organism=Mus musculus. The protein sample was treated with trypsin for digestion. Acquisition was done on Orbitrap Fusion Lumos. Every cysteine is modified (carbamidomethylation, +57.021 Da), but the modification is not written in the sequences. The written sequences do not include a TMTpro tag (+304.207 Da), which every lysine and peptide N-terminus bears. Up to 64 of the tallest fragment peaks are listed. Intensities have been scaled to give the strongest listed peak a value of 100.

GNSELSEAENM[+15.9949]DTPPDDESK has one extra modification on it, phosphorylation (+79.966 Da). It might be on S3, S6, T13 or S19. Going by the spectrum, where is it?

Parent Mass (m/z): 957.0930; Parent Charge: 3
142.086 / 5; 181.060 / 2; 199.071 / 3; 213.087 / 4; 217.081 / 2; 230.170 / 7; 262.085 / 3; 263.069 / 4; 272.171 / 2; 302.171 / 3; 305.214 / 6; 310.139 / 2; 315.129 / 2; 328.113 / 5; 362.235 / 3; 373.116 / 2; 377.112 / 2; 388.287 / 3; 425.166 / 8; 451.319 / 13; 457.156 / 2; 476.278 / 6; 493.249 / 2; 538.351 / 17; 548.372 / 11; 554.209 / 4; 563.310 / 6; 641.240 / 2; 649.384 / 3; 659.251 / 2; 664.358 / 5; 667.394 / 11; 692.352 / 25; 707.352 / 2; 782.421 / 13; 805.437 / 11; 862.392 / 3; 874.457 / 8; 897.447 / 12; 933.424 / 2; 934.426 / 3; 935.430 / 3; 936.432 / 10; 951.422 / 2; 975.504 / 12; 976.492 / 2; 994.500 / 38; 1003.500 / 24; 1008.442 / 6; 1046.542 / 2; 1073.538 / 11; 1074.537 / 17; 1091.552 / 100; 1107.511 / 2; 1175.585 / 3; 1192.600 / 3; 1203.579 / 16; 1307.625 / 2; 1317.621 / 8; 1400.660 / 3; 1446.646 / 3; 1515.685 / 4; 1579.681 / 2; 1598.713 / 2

The evidence from b3 at 563.310, b4 at 692.352 and b5 at 805.437 fits S6 and not S3. A modification at S6 accounts for y8 at 1192.600 and y9 at 1307.625, whereas one at T13 does not. Modification at S6 explains y2 at 538.351, y6 at 994.500 and y7 at 1091.552; modification at S19 does not. The site is S6, and the peptide is written GNSELS[+79.9663]EAENM[+15.9949]DTPPDDESK.

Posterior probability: 99%
Marked peaks:
y1 +K	451.319
y2 +S	538.351
y3 +E	667.394
y4 +D	782.421
y5 +D	897.447
y6 +P	994.500
y7 +P	1091.552
y8 +T	1192.600
y9 +D	1307.625
b1 +G	362.235
b2 +N	476.278
b3 +S	563.310
b4 +E	692.352
b5 +L	805.437
y3-H2O	649.384
y6-H2O	976.492
y7-H2O	1073.538
b6-H3PO4	874.457
b7-H3PO4	1003.500
b8-H3PO4	1074.537
b9-H3PO4	1203.579
b10-H3PO4	1317.621
b12-H3PO4	1579.681
a4	664.358
precursor-NH3+++	951.422
internal SE-H2O	199.071
internal PD	213.087
internal SE	217.081
internal NM[+15.9949]	262.085
internal M[+15.9949]D	263.069
internal PPD	310.139
internal AEN	315.129
internal PDD	328.113
internal NM[+15.9949]D	377.112
internal PPDD	425.166
internal PDDE	457.156
internal PPDDE	554.209
internal PPDDES	641.240
intact tag	305.214